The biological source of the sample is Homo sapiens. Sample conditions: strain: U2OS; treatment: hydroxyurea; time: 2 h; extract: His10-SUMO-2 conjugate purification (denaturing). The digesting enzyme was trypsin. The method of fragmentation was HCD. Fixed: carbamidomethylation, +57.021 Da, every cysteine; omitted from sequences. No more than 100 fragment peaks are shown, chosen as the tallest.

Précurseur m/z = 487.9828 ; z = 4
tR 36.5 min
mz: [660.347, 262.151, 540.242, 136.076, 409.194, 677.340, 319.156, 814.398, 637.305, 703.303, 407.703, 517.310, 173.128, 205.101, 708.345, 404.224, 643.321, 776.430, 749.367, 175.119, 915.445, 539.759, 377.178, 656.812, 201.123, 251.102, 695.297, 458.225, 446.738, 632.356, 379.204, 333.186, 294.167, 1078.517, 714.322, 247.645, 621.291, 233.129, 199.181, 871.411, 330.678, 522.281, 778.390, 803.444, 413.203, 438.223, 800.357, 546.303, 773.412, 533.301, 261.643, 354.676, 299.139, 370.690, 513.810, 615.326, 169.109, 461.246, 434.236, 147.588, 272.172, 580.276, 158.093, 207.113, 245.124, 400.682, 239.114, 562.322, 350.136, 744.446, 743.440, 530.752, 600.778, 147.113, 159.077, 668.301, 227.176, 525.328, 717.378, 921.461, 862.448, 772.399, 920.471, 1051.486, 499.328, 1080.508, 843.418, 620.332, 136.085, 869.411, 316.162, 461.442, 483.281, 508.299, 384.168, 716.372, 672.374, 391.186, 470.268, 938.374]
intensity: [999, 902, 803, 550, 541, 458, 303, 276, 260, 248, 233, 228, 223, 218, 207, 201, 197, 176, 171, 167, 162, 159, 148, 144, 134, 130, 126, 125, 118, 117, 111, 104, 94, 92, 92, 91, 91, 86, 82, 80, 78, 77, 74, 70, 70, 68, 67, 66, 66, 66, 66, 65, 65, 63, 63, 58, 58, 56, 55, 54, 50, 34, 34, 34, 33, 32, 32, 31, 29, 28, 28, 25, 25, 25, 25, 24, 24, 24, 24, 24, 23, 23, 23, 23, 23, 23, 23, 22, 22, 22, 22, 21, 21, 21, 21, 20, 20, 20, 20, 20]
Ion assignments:
ion	m/z
y2+	262.151
imm(Y)	136.076
b3+	409.194
y6+	677.340
b5++	319.156
y7+	814.398
b5+	637.305
y7++	407.703
y5+	517.310
b3++	205.101
b6+	708.345
y4+	404.224
y1+	175.119
y8+	915.445
y9++	539.759
y11++	656.812
y8++	458.225
y3+	333.186
b2+	294.167
y9+	1078.517
y12++	714.322
y10++	621.291
b7+	871.411
b4+	522.281
b13-NH3++	800.357
b4++	261.643
b6++	354.676
b2++	147.588
y1-NH3+	158.093
y2-NH3+	245.124
int TH	239.114
int DAY	350.136
y9-H2O++	530.752
int AS	159.077
y3-NH3+	316.162
b3-H2O+	391.186
Peptide: RHDIDAYYTHCLAASR - 99%
Mods: only the fixed ones
Molecular formula: C83H125N27O26S
Matched intensity: 52%
Backbone bonds with an ion: 14 of 15
Stretches of unproven order: R1-H2